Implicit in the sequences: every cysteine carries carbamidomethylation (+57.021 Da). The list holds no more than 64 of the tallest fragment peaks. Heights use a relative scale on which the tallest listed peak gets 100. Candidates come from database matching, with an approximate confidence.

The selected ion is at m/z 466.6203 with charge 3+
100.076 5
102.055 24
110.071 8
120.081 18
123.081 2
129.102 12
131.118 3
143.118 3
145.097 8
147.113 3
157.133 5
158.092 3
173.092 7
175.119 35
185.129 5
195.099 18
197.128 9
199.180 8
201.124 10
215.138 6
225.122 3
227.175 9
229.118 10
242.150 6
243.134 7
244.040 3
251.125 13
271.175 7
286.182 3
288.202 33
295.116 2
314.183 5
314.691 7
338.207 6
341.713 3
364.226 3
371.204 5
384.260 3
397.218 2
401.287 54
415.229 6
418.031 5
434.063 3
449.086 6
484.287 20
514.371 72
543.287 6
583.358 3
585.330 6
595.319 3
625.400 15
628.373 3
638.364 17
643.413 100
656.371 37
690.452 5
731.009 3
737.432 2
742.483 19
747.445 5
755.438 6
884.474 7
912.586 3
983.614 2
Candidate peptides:
  ATK[GG]AGLVELLLR (high)
PTMs: a diglycine remnant of ubiquitin on K3 | Formula: C62H112N18O18 | Share of listed intensity explained: 77% | Bonds covered: 10 of 11 | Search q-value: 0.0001 | Protein: Beta-2-syntrophin (Sntb2, Q61235) | Species: Mus musculus
Matched peaks: 175.119 (y1+); 288.202 (y2+); 401.287 (y3+); 514.371 (y4+); 643.413 (y5+); 742.483 (y6+); 912.586 (y8+); 983.614 (y9+); 173.092 (b2+); 415.229 (b3+); 543.287 (b5+); 656.371 (b6+); 755.438 (b7+); 884.474 (b8+); 158.092 (y1-NH3+); 271.175 (y2-NH3+); 384.260 (y3-NH3+); 625.400 (y5-H2O+); 397.218 (b3-H2O+); 638.364 (b6-H2O+); 737.432 (b7-H2O+); 145.097 (a2+); 628.373 (a6+); 199.180 (internal LL-CO); 201.124 (internal VE-CO); 215.138 (internal EL-CO); 225.122 (internal EL-H2O); 227.175 (internal LL); 229.118 (internal VE); 242.150 (internal AGL); 243.134 (internal EL); 314.183 (internal K[GG]A); 371.204 (internal K[GG]AG); 484.287 (internal K[GG]AGL); 102.055 (E immonium)

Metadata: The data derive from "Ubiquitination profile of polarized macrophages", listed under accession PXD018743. The sample analysed here came from Mus musculus. Conditions of this sample: material: macrophages; treatment: interleukin-4; extract: K-ε-GG ubiquitin remnant peptide enrichment. Enzymatic digestion was performed using trypsin. MS instrument: Q Exactive | fragmentation: HCD.